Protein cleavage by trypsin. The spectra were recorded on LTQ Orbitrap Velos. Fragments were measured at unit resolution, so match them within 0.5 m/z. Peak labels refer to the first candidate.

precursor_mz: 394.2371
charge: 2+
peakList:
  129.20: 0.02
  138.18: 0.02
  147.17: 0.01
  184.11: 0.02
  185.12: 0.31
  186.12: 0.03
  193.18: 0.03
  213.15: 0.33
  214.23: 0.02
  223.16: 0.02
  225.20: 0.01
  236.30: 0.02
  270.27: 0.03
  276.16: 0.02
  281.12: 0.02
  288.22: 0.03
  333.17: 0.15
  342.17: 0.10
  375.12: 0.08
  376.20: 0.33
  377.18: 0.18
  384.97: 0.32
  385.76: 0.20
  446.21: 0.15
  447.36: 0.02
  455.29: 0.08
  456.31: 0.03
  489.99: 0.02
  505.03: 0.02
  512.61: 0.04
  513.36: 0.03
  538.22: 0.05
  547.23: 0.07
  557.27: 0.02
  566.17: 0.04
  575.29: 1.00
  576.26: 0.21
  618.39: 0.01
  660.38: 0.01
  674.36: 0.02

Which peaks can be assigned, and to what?
ion	m/z
y4	446.21
y5 +E	575.29
y5++	288.22
b2 +LV	213.15
b3 +E	342.17
a2	185.12
precursor-H2O++	384.97
y4 iso1	447.36
y5 iso1	576.26

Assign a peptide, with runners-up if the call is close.
LVENGKK (confidence 95%)